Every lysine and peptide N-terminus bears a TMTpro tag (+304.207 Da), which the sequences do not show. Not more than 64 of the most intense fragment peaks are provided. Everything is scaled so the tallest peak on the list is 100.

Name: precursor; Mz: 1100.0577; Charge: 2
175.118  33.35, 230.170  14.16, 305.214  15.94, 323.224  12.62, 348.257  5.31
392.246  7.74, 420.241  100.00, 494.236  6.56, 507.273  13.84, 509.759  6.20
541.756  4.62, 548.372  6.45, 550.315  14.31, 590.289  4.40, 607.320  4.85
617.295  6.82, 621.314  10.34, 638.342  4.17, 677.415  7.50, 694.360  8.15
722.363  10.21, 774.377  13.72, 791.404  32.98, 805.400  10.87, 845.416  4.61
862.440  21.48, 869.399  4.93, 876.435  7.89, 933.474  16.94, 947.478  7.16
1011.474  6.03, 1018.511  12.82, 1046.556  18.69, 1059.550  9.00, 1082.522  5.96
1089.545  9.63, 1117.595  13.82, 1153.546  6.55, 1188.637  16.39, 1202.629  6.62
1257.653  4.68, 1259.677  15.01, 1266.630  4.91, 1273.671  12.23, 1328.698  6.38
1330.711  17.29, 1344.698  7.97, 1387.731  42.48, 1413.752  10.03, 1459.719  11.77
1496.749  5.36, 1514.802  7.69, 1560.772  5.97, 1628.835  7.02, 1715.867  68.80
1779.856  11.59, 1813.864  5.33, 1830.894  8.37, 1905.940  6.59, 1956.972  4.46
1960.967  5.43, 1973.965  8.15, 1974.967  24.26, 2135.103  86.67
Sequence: N(+0.98)SNTM(+15.99)AAAALAAPSLGFDR, probability 0.99
PTMs: deamidation on N1 and oxidation on M5; Monoisotopic mass: 2198.0962 Da; Mass error: +2.1 ppm; Bonds covered: 15 of 18; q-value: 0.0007; Source protein: Aspartate dehydrogenase domain-containing protein (Aspdh, Q9DCQ2); Residues: 194-212; Taxon: Mus musculus; Neutral mass: 2198.101 Da; Order not shown by the fragments: P13-S14, G16-D18
Peak labels: 175.12 y1; 494.24 y4; 607.32 y5; 791.40 y7; 862.44 y8; 933.47 y9; 1046.56 y10; 1117.60 y11; 1188.64 y12; 1259.68 y13; 1330.71 y14; 1779.86 y18; 420.24 b1; 507.27 b2; 621.31 b3; 722.36 b4; 869.40 b5; 1011.47 b7; 1153.55 b9; 1266.63 b10; 590.29 y5-NH3; 774.38 y7-NH3; 845.42 y8-NH3; 1413.75 y15-CH4SO; 1514.80 y16-CH4SO; 1560.77 y16-H2O; 1628.84 y17-CH4SO; 1715.87 y18-CH4SO; 805.40 b5-CH4SO; 876.44 b6-CH4SO; 947.48 b7-CH4SO; 1018.51 b8-CH4SO; 1089.55 b9-CH4SO; 1202.63 b10-CH4SO; 1273.67 b11-CH4SO; 1344.70 b12-CH4SO; 392.25 a1; 617.30 int. PSLGFD; 305.21 tag ion

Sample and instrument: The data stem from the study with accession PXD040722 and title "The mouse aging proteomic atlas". In terms of species, the sample is from Mus musculus. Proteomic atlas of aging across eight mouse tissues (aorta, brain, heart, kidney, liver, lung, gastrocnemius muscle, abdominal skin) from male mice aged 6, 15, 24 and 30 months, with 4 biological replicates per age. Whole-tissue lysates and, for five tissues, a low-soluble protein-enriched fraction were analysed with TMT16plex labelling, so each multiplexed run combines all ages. Recorded for this sample: strain: C57BL/6J; genotype: wild type; mixed in run: ages 6, 15, 24 and 30 months. Proteolysis: trypsin. MS instrument: Orbitrap Fusion Lumos.